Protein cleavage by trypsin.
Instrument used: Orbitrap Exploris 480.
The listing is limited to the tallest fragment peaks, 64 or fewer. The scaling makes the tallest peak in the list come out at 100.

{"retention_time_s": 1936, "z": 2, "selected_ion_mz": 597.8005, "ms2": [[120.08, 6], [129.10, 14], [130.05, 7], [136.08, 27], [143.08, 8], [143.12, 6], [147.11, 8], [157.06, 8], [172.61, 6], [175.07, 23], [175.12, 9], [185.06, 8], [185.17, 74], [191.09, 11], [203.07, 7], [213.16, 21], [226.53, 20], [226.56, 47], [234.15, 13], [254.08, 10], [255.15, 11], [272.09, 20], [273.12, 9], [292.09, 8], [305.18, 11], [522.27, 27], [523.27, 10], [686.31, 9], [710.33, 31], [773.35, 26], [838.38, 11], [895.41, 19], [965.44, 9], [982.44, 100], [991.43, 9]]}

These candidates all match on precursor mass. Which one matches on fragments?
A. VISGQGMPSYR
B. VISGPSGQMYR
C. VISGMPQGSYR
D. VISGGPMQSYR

Choice A (VISGQGMPSYR). The b and y ion matches total 7 for A, 5 for B, 5 for C and 5 for D.

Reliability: 99%
Annotation: 136.08 = Y immonium, 175.12 = y1+, 185.17 = a2+, 213.16 = b2+, 273.12 = internal-SGQ, 522.27 = y4+, 710.33 = y6+, 838.38 = y7+, 895.41 = y8+, 982.44 = y9+
Probably mixed in: DSSMSSYMASK, charge 2, m/z 597.24; its peaks: 147.11 = y1+, 203.07 = b2+, 234.15 = y2+, 305.18 = y3+, 686.31 = y6+, 773.35 = y7+, 991.43 = y9+